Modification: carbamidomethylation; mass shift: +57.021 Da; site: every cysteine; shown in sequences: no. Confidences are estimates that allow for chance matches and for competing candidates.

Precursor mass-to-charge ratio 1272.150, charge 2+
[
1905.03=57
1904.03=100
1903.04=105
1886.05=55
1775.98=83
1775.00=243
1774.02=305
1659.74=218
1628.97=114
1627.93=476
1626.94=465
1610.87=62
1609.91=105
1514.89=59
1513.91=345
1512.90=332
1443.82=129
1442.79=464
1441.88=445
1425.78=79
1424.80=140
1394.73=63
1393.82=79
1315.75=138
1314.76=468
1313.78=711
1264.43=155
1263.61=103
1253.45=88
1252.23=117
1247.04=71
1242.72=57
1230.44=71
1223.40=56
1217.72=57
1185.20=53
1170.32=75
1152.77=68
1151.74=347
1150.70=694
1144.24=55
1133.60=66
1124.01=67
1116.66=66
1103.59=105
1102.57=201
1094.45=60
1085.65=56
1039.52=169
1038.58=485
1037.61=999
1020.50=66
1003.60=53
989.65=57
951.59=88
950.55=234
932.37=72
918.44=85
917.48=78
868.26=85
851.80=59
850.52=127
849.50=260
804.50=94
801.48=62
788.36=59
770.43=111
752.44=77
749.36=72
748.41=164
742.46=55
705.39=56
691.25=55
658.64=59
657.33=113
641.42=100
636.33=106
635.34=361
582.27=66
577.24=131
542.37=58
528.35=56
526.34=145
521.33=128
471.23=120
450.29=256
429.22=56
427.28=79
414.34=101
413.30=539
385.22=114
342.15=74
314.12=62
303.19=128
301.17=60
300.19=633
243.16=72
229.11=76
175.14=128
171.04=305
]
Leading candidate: AVELIDEFNAQYISTTLNAFQR 99%
PTMs: none
Share of listed intensity explained: 77%
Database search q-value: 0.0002
From protein: RNA-editing substrate-binding complex 6 protein domain-containing protein (Tb05.26K5.120, Q57ZX7)
Location: 323-344
Observed mass: 2542.285 Da
Residues whose order the peaks leave open: A1-V2
Annotated peaks: 171.04 b2; 175.14 y1; 300.19 b3; 303.19 y2; 385.22 a4; 413.30 b4; 414.34 b4 isotope; 450.29 y3; 521.33 y4; 526.34 b5; 635.34 y5; 636.33 y5 isotope; 641.42 b6; 657.33 y11 2+; 742.46 a7; 748.41 y6; 749.36 y6 isotope; 752.44 b7-H2O; 770.43 b7; 849.50 y7; 850.52 y7 isotope; 917.48 b8; 950.55 y8; 951.59 y8 isotope; 1003.60 a9; 1020.50 y9-NH3; 1037.61 y9; 1038.58 y9 isotope; 1085.65 b10-NH3; 1102.57 b10; 1103.59 b10 isotope; 1133.60 y10-NH3; 1150.70 y10; 1151.74 y10 isotope; 1313.78 y11; 1314.76 y11 isotope; 1393.82 b12; 1394.73 b12 isotope; 1424.80 y12-NH3; 1425.78 y12-NH3 isotope; 1441.88 y12; 1442.79 y12 isotope; 1512.90 y13; 1513.91 y13 isotope; 1609.91 y14-NH3; 1610.87 y14-NH3 isotope; 1626.94 y14; 1627.93 y14 isotope; 1774.02 y15; 1775.00 y15 isotope; 1886.05 y16-NH3; 1903.04 y16; 1904.03 y16 isotope

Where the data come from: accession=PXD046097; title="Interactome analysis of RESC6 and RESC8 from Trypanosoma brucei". Sample source (organism): Trypanosoma brucei. Conditions of this sample: strain: procyclic form 29-13; material: mitochondrial extract; extract: streptavidin pulldown of biotinylated proteins; genotype: RESC6-TurboID, RESC14 RNAi. Digestion of the proteins employed trypsin. Run on Orbitrap Fusion Lumos, fragmented with HCD. Expect fragment mass errors of up to 0.5 m/z.